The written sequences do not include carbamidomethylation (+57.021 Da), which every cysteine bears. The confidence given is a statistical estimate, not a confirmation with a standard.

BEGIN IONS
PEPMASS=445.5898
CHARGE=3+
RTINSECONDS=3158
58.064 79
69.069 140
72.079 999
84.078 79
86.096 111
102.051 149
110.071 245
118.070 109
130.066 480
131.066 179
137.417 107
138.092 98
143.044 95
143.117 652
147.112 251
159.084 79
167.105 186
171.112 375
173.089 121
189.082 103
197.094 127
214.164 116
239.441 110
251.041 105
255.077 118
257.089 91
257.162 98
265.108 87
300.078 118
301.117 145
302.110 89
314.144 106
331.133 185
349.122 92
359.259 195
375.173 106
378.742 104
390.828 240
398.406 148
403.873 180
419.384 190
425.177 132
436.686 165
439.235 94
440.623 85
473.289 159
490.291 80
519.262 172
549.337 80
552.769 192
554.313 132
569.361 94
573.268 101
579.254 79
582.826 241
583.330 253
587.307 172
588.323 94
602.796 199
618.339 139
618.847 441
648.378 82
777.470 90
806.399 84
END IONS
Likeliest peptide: VAGGAGQNLHAVIK
Est. probability: 55%
Observed mass: 1333.748 Da
Matched peaks:
147.112 → y1
359.259 → y3
490.291 → y9^2
554.313 → y11^2
582.826 → y12^2
618.339 → y13^2
171.112 → b2
777.470 → y7-NH3
143.117 → a2
314.144 → GAGQ internal
72.079 → immonium V
86.096 → immonium L/I
110.071 → immonium H
583.330 → y12^2 iso1

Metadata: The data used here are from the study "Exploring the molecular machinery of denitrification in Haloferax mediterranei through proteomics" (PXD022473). The origin of the sample is Haloferax mediterranei ATCC 33500. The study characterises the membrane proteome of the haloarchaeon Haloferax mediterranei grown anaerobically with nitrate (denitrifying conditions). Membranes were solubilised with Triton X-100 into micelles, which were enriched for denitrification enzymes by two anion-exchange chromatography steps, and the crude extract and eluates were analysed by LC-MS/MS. Conditions of this sample: strain: R-4 (ATCC 33500); material: membrane fraction (detergent micelles); genotype: wild type; treatment: anaerobic with 50 mM nitrate (denitrifying); time: 6 days anaerobic incubation; medium: 20% salt water with 0.5% yeast extract; extract: Triton X-100 solubilised membrane proteins; method: reversed-phase peptide LC, positive ESI QTOF, Auto MS/MS. The protease here was trypsin. Ions fragmented via CID.